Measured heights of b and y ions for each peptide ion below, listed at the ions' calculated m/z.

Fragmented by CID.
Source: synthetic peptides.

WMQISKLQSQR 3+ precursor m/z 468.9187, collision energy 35
152.092 1 y2(2+)
175.119 5 y1
195.608 3 y3(2+)
259.638 8 y4(2+)
303.178 8 y2
316.180 29 y5(2+)
318.127 109 b2
380.227 48 y6(2+)
387.702 7 b6(2+)
390.210 82 y3
423.743 96 y7(2+)
444.244 11 b7(2+)
446.186 56 b3
480.285 293 y8(2+)
508.273 4 b8(2+)
518.268 79 y4
544.315 999 y9(2+)
551.789 1 b9(2+)
559.270 17 b4
609.835 210 y10(2+)
615.819 3 b10(2+)
631.352 33 y5
646.302 10 b5
759.447 4 y6
774.397 5 b6
846.479 3 y7
887.481 2 b7
959.563 1 y8

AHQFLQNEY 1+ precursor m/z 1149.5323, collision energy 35
337.162 42 b3
425.167 9 y3
484.230 122 b4
553.225 29 y4
597.314 310 b5
666.309 27 y5
725.373 350 b6
813.378 61 y6
839.416 283 b7
941.436 130 y7
968.458 999 b8
1078.495 36 y8

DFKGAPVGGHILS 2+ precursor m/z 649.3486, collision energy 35
219.134 14 y2
263.103 14 b2
292.164 1 y6(2+)
332.218 7 y3
358.192 4 b7(2+)
386.703 3 b8(2+)
390.224 6 y8(2+)
391.198 26 b3
415.214 3 b9(2+)
448.219 47 b4
454.253 4 y10(2+)
469.277 47 y4
483.743 525 b10(2+)
518.301 135 y11(2+)
519.256 400 b5
526.298 299 y5
540.285 547 b11(2+)
583.320 348 y6
591.835 570 y12(2+)
596.827 999 b12(2+)
616.309 15 b6
682.388 28 y7
715.377 95 b7
772.399 22 b8
779.441 582 y8
829.420 50 b9
850.478 52 y9
907.500 340 y10
966.479 104 b10
1035.595 30 y11
1079.563 47 b11
1182.663 1 y12
1192.647 1 b12

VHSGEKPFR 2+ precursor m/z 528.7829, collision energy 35
175.119 90 y1
191.098 12 b4(2+)
237.135 543 b2
255.619 26 b5(2+)
274.171 23 y4(2+)
322.187 20 y2
324.167 105 b3
367.203 20 y6(2+)
368.193 23 b7(2+)
381.188 60 b4
410.719 129 y7(2+)
419.240 138 y3
479.249 426 y8(2+)
510.231 900 b5
547.335 232 y4
638.326 83 b6
676.378 44 y5
733.399 249 y6
735.378 30 b7
820.431 999 y7
882.447 59 b8
957.490 8 y8

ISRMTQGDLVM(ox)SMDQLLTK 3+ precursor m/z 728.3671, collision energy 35
248.160 215 y2
295.160 12 b5(2+)
357.224 74 b3
359.189 22 b6(2+)
359.211 22 y6(2+)
361.245 215 y3
424.731 23 y7(2+)
445.213 83 b8(2+)
468.247 81 y8(2+)
474.329 161 y4
488.265 73 b4
501.755 225 b9(2+)
541.765 290 y9(2+)
551.290 250 b10(2+)
589.313 137 b5
591.299 278 y10(2+)
602.387 192 y5
624.807 219 b11(2+)
647.841 133 y11(2+)
668.323 228 b12(2+)
705.354 84 y12(2+)
717.371 999 b6
717.414 999 y6
733.844 15 b13(2+)
733.865 15 y13(2+)
774.393 66 b7
791.357 239 b14(2+)
797.894 98 y14(2+)
848.418 276 y15(2+)
848.455 276 y7
855.386 196 b15(2+)
889.420 232 b8
911.928 361 b16(2+)
913.938 94 y16(2+)
935.487 682 y8
968.470 647 b17(2+)
1002.504 343 b9
1018.994 263 b18(2+)
1035.505 72 y18(2+)
1082.522 643 y9
1101.572 255 b10
1181.590 106 y10
1248.608 12 b11
1294.675 8 y11
1335.640 7 b12
1466.680 2 b13
1466.723 2 y13
1581.707 7 b14

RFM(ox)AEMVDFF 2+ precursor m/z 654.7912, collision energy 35
304.177 9 b2
313.155 143 y2
326.150 12 b5(2+)
428.182 65 y3
441.204 42 b7(2+)
451.212 22 b3
498.717 128 b8(2+)
527.250 46 y4
572.252 999 b9(2+)
658.291 3 y5
782.332 68 b6
787.333 22 y6
858.370 38 y7
881.401 184 b7
996.428 250 b8
1005.406 12 y8
1143.496 114 b9

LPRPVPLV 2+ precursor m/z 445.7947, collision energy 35
211.144 157 b2
231.170 19 y2
282.187 15 b5(2+)
328.223 594 y3
330.713 792 b6(2+)
367.245 53 b3
387.255 766 b7(2+)
389.253 56 y7(2+)
427.292 4 y4
464.298 6 b4
524.344 47 y5
563.366 999 b5
660.419 37 b6
680.445 17 y6
773.503 484 b7
777.498 18 y7

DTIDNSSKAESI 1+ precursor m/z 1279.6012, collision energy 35
419.214 2 y4
445.193 9 b4
547.309 125 y5
559.236 47 b5
634.341 154 y6
646.268 95 b6
721.373 86 y7
733.300 80 b7
835.416 387 y8
861.395 95 b8
932.432 687 b9
950.443 174 y9
1061.475 999 b10
1063.527 76 y10
1148.507 311 b11
1164.574 443 y11